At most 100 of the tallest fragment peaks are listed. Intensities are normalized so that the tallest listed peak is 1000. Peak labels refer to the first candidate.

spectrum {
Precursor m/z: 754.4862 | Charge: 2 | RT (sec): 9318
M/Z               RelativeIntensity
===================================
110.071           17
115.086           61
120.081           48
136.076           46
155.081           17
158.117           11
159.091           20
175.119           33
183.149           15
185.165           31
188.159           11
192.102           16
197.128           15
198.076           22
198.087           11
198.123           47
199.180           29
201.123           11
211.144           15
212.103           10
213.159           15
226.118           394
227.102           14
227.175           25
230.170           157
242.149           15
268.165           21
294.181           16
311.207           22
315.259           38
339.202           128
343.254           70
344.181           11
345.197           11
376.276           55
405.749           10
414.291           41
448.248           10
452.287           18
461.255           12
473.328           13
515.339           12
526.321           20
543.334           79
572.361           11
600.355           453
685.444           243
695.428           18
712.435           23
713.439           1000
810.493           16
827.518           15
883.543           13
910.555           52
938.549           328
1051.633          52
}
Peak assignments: {"343.25": "b1", "414.29": "b2", "543.33": "b3", "600.36": "b4", "713.44": "b5", "810.49": "b6", "938.55": "b7", "1051.63": "b8", "213.16": "y2-H2O", "695.43": "b5-H2O", "315.26": "a1", "515.34": "a3", "572.36": "a4", "685.44": "a5", "910.56": "a7", "183.15": "int. IP-CO", "198.12": "int. PQ-CO", "199.18": "int. LL-CO", "211.14": "int. IP", "226.12": "int. PQ", "227.18": "int. LL", "242.15": "int. QL", "268.17": "int. GIP", "339.20": "int. IPQ", "452.29": "int. IPQL", "230.17": "whole tag"}
Peptide candidates:
1. [TMT6plex]-IAEGIPQLLIVL, probability 0.99
Modifications: a TMT 6/10/11-plex tag on the N-terminus; Chemical formula: C69[13C]4H127N14[15N]O18; Calculated monoisotopic mass: 1506.9588 Da; Precursor error: -0.6 ppm; Intensity explained: 84%; Backbone bonds with an ion: 8 of 11; Precursor neutral mass: 1506.958 Da; Peptide ends: one end was not made by the enzyme; Order taken from the database: L9-L12

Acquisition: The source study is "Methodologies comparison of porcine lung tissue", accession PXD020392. The sample was taken from Sus scrofa domesticus. Recorded for this sample: material: lung tissue; tmt mix: control and hydrogen sulfide inhalation lung samples; fraction: fraction 4. Proteolytic enzyme: trypsin. Instrument: Orbitrap Fusion Lumos; fragmentation: HCD.